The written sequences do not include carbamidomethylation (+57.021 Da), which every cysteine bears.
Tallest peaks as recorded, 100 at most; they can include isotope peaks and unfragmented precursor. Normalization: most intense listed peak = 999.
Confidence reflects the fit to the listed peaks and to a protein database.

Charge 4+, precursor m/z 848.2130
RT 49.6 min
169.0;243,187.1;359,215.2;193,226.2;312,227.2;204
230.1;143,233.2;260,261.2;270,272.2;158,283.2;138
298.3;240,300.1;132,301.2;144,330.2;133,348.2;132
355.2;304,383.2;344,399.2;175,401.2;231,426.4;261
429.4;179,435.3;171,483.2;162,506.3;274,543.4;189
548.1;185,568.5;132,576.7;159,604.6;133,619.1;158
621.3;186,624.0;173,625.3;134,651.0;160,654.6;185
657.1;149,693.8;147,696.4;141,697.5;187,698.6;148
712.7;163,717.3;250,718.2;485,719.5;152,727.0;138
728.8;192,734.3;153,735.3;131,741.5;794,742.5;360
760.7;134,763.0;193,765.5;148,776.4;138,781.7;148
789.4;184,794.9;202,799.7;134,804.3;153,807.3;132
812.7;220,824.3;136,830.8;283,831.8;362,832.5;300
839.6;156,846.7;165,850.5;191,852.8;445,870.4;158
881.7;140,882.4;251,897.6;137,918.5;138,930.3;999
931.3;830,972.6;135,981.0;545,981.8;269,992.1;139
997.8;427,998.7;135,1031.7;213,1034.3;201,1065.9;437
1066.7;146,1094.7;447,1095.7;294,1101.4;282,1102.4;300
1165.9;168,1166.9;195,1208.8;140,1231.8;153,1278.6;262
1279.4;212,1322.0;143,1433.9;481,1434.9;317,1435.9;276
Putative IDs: {"EGLTPYSSPQEAGITPVTKPELPKKPTPGLTR": "very high"}
Mods: none
Error: -0.4 ppm
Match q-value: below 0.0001
Protein: SH3 domain-containing protein 19 (Sh3d19, Q91X43)
Position in protein: 82-113
Measured neutral mass: 3388.823 Da
What each peak is: 543.4 (y5), 741.5 (y7), 435.3 (y8(2+)), 997.8 (y9), 1094.7 (y10), 548.1 (y10(2+)), 604.6 (y11(2+)), 1433.9 (y13), 781.7 (y14(2+)), 930.3 (y17(2+)), 981.0 (y18(2+)), 1065.9 (y20(2+)), 1101.4 (y21(2+)), 1165.9 (y22(2+)), 852.8 (y24(3+)), 1322.0 (y25(2+)), 187.1 (b2), 300.1 (b3), 401.2 (b4), 383.2 (b4-H2O), 272.2 (a3 or y5(2+)), 881.7 (y16(2+) or y25(3+)), 742.5 (y7 iso1), 998.7 (y9 iso1), 1095.7 (y10 iso1), 1434.9 (y13 iso1)

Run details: The origin of the sample is Mus musculus. The study asks how the C-terminal domain of the transcriptional coactivator PGC-1α binds RNA and assembles protein complexes in muscle cells. Recombinant His-tagged PGC-1α CTD was used to pull down interacting proteins from C2C12 myotube nuclear extracts, with or without RNase treatment, against no-bait controls; TMT proteomics was also performed. The digestion used trypsin. Fragment masses are of low resolution, good to about 0.5 m/z.